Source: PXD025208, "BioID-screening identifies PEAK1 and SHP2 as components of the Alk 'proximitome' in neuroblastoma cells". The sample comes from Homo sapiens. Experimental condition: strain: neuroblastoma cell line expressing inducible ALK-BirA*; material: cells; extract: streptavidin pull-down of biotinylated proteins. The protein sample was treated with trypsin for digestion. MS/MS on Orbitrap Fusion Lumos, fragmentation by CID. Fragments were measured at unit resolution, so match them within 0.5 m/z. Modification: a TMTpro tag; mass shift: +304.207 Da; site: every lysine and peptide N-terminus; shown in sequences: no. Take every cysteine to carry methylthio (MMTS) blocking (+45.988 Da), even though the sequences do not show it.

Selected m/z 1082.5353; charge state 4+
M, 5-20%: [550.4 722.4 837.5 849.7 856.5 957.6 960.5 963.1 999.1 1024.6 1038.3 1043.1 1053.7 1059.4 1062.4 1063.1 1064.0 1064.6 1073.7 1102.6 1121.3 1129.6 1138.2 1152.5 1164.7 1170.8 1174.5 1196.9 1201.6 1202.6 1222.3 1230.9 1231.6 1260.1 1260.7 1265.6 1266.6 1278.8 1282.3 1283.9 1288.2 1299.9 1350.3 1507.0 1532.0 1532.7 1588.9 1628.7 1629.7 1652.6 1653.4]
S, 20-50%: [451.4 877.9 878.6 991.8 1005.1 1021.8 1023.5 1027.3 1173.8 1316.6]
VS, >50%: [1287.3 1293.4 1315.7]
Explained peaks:
* 451.4 = y1
* 550.4 = y2
* 722.4 = y4
* 837.5 = y5
* 849.7 = y10++
* 856.5 = b5
* 957.6 = b6
* 963.1 = y13++
* 991.8 = y14++
* 1005.1 = y24+++
* 1023.5 = y7
* 1024.6 = y7 isotope
* 1027.3 = y15++
* 1038.3 = b16++
* 1043.1 = y25+++
* 1053.7 = y16-H2O++
* 1102.6 = b17++
* 1138.2 = b18++
* 1152.5 = y8
* 1164.7 = b19-H2O++
* 1170.8 = y18++
* 1173.8 = b19++
* 1201.6 = b8
* 1202.6 = b8 isotope
* 1230.9 = b21++
* 1265.6 = y9
* 1266.6 = y9 isotope
* 1287.3 = b22++
* 1299.9 = y20++
* 1315.7 = b9 or b23++
* 1350.3 = y21++
* 1507.0 = y24++
* 1532.0 = b24++
* 1628.7 = b12 or y26++
Peptide call: ESSTFTDENPSETEESEAAGGIGKLEGEDGDVK
Match confidence: 99%
Formula: C163[13C]21H291N39[15N]6O73 | Calculated mass: 4326.0968 Da | Mass error: +3.5 ppm | Matched intensity: 57% | Bond coverage: 22 of 32 | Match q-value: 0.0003 | Organism: Homo sapiens | Precursor neutral mass: 4326.112 Da | Order not fixed by the main ion series: E1-F5, D7-E8, P10-E12, G27-E28, G30-D31